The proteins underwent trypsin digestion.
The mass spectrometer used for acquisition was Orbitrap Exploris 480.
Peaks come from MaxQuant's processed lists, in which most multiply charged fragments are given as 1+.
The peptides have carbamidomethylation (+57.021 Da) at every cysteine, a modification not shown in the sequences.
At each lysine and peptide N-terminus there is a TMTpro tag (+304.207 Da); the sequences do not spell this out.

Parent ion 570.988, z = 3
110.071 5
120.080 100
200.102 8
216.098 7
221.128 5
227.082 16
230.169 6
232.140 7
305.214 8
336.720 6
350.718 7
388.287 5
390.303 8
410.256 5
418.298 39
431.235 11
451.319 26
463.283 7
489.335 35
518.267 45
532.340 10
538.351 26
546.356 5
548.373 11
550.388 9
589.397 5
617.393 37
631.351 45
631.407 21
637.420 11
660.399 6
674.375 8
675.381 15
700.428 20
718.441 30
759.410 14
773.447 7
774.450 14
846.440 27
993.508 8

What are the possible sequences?
IAQTFSQLSAQGR, very high, 99%

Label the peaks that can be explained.
232.140: y(2), 431.235: y(4), 518.267: y(5), 631.351: y(6), 759.410: y(7), 846.440: y(8), 993.508: y(9), 418.298: b(1), 489.335: b(2), 617.393: b(3), 718.441: b(4), 700.428: b(4)-H2O, 390.303: a(1), 589.397: a(3), 200.102: int(AQ), 216.098: int(SQ), 120.080: immonium F, 305.214: cleaved tag

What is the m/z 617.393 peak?
The signal at m/z 617.393 corresponds to b(3), namely the first 3 residues (IAQ), charge 1+.

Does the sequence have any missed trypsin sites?
No missed cleavages.